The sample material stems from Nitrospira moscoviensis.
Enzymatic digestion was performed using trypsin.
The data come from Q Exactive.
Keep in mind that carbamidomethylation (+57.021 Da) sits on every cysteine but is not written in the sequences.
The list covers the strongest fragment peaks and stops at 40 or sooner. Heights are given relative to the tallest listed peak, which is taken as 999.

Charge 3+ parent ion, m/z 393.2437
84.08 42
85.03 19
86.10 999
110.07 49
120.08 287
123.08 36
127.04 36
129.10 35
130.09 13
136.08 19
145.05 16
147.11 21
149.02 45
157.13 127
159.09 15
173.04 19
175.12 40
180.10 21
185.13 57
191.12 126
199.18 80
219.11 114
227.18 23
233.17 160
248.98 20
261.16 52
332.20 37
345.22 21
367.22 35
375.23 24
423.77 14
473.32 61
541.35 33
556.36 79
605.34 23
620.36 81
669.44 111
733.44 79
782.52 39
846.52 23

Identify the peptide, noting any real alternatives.
IAFIIM[+15.9949]GLRK [0.99]

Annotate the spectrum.
| m/z | ion |
|---|---|
| 84.08 | imm K-NH3 |
| 86.10 | imm L/I |
| 120.08 | imm F |
| 129.10 | y1-H2O |
| 130.09 | y1-NH3 |
| 147.11 | y1 |
| 157.13 | a2 |
| 185.13 | b2 |
| 191.12 | internal-AF-CO |
| 199.18 | internal-II-CO |
| 219.11 | internal-AF |
| 227.18 | internal-II |
| 233.17 | internal-FI-CO |
| 261.16 | internal-FI |
| 332.20 | b3 |
| 367.22 | y6++ |
| 423.77 | y7++ |
| 473.32 | y4 |
| 556.36 | y5-CH4SO |
| 620.36 | y5 |
| 669.44 | y6-CH4SO |
| 733.44 | y6 |
| 782.52 | y7-CH4SO |
| 846.52 | y7 |

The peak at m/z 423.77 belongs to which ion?
mz=423.77; ion=y7++; description=the last 7 residues (IIMGLRK), charge 2+

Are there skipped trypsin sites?
No cut occurred after R9, so the count is 1.

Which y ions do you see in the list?
y1, y4, y5, y6 and y7.

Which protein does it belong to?
ATP synthase subunit c (atpE, A0A0K2GHY7), residues 57 to 66.